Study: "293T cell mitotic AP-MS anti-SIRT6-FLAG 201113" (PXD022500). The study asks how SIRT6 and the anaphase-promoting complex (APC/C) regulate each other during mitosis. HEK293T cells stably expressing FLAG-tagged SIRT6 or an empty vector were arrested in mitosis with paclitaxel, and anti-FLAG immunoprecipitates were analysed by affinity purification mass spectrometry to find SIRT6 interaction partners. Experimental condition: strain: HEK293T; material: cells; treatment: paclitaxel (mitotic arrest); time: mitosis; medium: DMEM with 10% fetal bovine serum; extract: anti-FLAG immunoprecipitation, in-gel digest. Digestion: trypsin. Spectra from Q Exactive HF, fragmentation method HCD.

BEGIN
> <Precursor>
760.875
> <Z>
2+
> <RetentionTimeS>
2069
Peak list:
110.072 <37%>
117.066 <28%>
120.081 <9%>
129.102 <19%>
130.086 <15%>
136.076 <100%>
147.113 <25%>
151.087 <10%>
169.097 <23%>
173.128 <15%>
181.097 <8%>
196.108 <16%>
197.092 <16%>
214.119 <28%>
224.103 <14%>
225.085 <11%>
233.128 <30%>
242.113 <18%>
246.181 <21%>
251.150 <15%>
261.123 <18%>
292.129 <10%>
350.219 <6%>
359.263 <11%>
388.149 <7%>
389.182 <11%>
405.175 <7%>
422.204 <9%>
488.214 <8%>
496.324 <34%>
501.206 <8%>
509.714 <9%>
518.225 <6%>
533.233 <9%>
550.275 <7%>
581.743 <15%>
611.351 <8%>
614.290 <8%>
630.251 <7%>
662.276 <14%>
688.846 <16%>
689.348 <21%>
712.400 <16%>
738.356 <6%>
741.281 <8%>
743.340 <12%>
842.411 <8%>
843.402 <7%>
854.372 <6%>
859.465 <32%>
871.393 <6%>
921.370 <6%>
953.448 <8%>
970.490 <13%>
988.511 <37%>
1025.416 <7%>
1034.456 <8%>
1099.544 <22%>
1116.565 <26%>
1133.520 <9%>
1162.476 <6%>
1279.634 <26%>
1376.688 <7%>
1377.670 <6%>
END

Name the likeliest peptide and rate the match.
#1 (+57.02)-SPYQEFTDHLVK | very likely

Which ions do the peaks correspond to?
110.072: imm H, 117.066: a1, 120.081: imm F, 129.102: y1-H2O, 130.086: y1-NH3, 136.076: imm Y, 147.113: y1, 214.119: a2, 224.103: b2-H2O, 233.128: int(PY-CO), 242.113: b2, 246.181: y2, 251.150: int(HL), 261.123: int(PY), 292.129: int(YQ), 350.219: int(HLV), 359.263: y3, 389.182: int(PYQ), 405.175: b3, 496.324: y4, 501.206: int(FTDH), 518.225: int(PYQE), 533.233: b4, 550.275: y9-NH3++, 581.743: b9++, 611.351: y5, 662.276: b5, 688.846: y11++, 689.348: y11++ iso1, 712.400: y6, 859.465: y7, 970.490: y8-H2O, 988.511: y8, 1025.416: b8, 1099.544: y9-NH3, 1116.565: y9, 1162.476: b9, 1279.634: y10, 1376.688: y11

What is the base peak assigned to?
It is imm Y at m/z 136.076: the immonium ion of tyrosine.

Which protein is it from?
Small ribosomal subunit protein uS5 (RPS2, P15880), residues 264 to 275.

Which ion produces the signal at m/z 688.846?
At m/z 688.846 the ion is y11++, which denotes the last 11 residues (PYQEFTDHLVK), charge 2+.

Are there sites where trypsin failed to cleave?
There are none.